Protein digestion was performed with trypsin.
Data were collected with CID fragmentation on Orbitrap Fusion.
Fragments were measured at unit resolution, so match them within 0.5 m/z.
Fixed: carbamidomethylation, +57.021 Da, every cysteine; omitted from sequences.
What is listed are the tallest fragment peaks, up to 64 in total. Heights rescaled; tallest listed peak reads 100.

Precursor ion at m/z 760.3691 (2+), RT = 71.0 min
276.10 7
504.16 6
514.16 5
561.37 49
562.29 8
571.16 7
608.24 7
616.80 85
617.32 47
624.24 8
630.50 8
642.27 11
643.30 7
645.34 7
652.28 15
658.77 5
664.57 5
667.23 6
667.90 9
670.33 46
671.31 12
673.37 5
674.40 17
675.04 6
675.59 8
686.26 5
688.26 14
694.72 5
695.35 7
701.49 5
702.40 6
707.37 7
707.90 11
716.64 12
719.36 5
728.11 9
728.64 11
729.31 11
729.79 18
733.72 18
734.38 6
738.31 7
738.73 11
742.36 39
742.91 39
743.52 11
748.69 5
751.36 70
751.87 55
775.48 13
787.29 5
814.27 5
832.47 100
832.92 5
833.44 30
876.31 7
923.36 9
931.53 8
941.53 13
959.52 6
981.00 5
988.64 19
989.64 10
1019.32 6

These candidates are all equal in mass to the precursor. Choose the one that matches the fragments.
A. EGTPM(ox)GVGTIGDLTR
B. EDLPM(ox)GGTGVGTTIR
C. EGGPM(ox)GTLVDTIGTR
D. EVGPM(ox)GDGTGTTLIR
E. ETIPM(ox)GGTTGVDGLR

Candidate A. Matches (b and y ions) = 12 for A, 1 for B, 2 for C, 2 for D and 3 for E.

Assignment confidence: 0.99
Identified fragments: y2 = 276.10; b5-H2O = 514.16; y5 = 561.37; y5 isotope = 562.29; b6-H2O = 571.16; y12^2 = 616.80; b7-H2O = 670.33; b7-H2O isotope = 671.31; y6 = 674.40; b7 = 688.26; prec-H2O^2 = 751.36; y7 = 775.48; y8 = 832.47; y9 = 931.53; b10-H2O = 941.53; b10 = 959.52; y10 = 988.64; y10 isotope = 989.64